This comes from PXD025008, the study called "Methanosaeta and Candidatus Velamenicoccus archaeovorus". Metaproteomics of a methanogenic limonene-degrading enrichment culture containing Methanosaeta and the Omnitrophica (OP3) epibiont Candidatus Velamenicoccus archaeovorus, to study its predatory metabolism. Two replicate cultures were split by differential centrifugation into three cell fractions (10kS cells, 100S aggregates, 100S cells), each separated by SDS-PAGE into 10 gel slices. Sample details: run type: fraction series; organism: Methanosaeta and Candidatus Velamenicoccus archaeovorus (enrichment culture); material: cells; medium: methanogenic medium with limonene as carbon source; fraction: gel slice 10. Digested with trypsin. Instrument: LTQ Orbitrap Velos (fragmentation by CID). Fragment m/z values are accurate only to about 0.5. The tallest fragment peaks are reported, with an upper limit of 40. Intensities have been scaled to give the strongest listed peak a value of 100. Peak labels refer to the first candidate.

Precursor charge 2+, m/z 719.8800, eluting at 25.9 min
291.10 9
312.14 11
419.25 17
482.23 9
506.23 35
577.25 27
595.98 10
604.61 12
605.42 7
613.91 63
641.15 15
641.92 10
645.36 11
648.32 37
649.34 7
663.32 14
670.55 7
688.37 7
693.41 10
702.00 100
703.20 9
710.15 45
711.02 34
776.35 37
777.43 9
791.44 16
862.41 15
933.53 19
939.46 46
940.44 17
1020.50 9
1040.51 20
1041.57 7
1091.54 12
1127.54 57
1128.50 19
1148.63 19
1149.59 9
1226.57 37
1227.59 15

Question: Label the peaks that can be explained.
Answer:
  291.10 y(3) +GSK
  419.25 y(5) +GA
  506.23 y(6) +S
  577.25 y(7) +A
  648.32 y(8) +A
  776.35 y(9) +Q
  939.46 y(10) +Y
  1040.51 y(11) +T
  1127.54 y(12) +S
  1226.57 y(13) +V
  613.91 y(13)^2
  670.55 y(14)^2 +I
  312.14 b(3) +VIV
  663.32 b(6) +STY
  791.44 b(7) +Q
  862.41 b(8) +A
  933.53 b(9) +A
  1020.50 b(10) +S
  1148.63 b(12) +GA
  482.23 b(5)-H2O
  645.36 b(6)-H2O
  649.34 y(8) M+1
  777.43 y(9) M+1
  940.44 y(10) M+1
  1041.57 y(11) M+1
  1128.50 y(12) M+1
  1149.59 b(12) M+1
  1227.59 y(13) M+1

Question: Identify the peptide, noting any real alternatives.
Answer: VIVSTYQAASGAGSK (0.99)